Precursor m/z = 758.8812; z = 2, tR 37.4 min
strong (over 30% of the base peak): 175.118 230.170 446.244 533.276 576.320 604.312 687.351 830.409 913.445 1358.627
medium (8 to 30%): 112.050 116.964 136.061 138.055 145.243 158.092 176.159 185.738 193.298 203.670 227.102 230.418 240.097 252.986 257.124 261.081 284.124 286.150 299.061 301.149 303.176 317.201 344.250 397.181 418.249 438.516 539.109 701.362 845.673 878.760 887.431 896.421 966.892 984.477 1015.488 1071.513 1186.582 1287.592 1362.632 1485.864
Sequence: [+229.1629]-SESAPEGQAQQR
Reliability: very strong
PTMs: a TMT 6/10/11-plex tag on the N-terminus; Theoretical neutral mass: 1515.7480 Da; Error: -0.1 ppm; Matched intensity: 67%; Organism: Homo sapiens; Measured neutral mass: 1515.748 Da; Stretches of unproven order: A9-Q10
Annotated peaks: b4 604.312, whole tag 230.170, b3 533.276, y8 913.445, y1 175.118, y6 687.351, b2 446.244, a4 576.320, b6 830.409, y9 984.477, a2 418.249, b1 317.201, y8-NH3 896.421, y10 1071.513, int PE 227.102, b8 1015.488, b7 887.431, y2-NH3 286.150, int PEG 284.124, int QQ 257.124, b5 701.362, y1-NH3 158.092, y2 303.176

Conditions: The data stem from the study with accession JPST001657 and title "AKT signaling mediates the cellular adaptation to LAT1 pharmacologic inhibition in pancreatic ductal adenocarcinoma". Sample source (organism): Homo sapiens. Sample details: strain: MIA PaCa-2; material: cells. The proteins underwent trypsin digestion. MS instrument: Q Exactive.